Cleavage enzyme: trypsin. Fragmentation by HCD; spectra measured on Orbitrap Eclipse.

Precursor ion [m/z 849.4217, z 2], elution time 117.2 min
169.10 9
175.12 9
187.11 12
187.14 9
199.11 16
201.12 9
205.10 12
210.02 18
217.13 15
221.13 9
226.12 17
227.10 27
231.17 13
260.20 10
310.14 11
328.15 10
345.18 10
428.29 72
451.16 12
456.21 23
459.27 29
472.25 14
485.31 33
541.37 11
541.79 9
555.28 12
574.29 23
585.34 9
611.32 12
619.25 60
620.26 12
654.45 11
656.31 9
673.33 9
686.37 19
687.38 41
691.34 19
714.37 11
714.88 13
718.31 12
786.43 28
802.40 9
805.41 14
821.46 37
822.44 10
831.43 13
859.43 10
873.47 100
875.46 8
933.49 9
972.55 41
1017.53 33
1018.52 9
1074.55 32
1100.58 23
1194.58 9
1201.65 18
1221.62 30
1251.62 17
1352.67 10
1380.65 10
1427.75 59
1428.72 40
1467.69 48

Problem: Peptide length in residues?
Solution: It has 15 residues.

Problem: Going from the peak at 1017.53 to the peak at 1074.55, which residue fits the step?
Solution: The spacing comes out at 57.02. That corresponds to glycine (G), residue mass 57.02.

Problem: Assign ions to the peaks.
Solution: {"y2": 231.17, "b4": 472.25, "b5": 585.34, "b6": 686.37, "b9": 1017.53, "b10": 1074.55, "b11": 1221.62, "b11++": 611.32, "b12": 1352.67, "b13": 1467.69, "b7-H2O": 831.43}

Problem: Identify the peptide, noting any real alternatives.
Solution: VRTDITYPAGFMDVI - 0.90

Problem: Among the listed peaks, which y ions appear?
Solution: y2.

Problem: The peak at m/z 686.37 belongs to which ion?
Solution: Assignment for m/z 686.37: b6, i.e. the first 6 residues (VRTDIT), charge 1+.

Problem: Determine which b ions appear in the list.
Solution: b4, b5, b6, b9, b10, b11, b12 and b13.